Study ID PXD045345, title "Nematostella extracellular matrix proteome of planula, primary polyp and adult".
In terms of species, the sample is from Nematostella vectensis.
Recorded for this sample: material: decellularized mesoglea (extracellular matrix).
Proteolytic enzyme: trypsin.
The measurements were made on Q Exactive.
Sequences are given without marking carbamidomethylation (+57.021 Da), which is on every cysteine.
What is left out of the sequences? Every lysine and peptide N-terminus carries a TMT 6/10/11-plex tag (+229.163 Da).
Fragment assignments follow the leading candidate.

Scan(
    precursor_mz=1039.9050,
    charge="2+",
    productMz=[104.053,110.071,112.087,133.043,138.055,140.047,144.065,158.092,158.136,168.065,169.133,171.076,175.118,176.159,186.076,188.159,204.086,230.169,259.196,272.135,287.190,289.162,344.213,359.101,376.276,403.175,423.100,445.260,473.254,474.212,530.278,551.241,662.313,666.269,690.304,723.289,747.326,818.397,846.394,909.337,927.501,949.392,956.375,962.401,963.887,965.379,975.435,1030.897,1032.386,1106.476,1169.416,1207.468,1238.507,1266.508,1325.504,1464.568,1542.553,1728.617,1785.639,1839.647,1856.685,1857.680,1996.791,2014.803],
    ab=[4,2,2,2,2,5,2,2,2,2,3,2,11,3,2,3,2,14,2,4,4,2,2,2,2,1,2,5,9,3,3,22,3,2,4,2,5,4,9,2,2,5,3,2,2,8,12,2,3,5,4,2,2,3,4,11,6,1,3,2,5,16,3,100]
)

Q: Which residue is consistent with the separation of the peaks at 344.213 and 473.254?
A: Subtraction gives 129.041, which matches the residue mass of glutamate (E) (129.043).

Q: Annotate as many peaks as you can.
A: M immonium = 104.05; R-17 immonium = 112.09; C(cam) immonium = 133.04; y(1)-17 = 158.09; y(1) = 175.12; cleaved tag = 230.17; a(1) = 259.20; y(2)-17 = 272.14; b(1) = 287.19; y(2) = 289.16; b(2) = 344.21; y(3)-17 = 403.18; internal-CM[Oxidation]D = 423.10; a(3) = 445.26; b(3) = 473.25; b(4) = 530.28; y(4) = 551.24; a(5) = 662.31; y(5) = 666.27; b(5) = 690.30; b(6) = 747.33; a(7) = 818.40; b(7) = 846.39; y(7)-64 = 909.34; b(8) = 975.44; precursor-18(2+) = 1030.90; b(9) = 1106.48; y(9)-64 = 1169.42; a(10) = 1238.51; b(10) = 1266.51; y(11)-64 = 1325.50; b(12)-64 = 1464.57; y(13)-64 = 1542.55; y(15)-64 = 1728.62

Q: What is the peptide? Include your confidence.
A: GGEGCGVEMCM[Oxidation]DMMNR
Probability: 98%
Also possible: none

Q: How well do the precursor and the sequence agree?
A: From the calculated m/z, 1039.9083, an error of -3.2 ppm follows.

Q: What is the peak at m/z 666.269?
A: It is y(5) at m/z 666.269: the last 5 residues (DMMNR), charge 1+.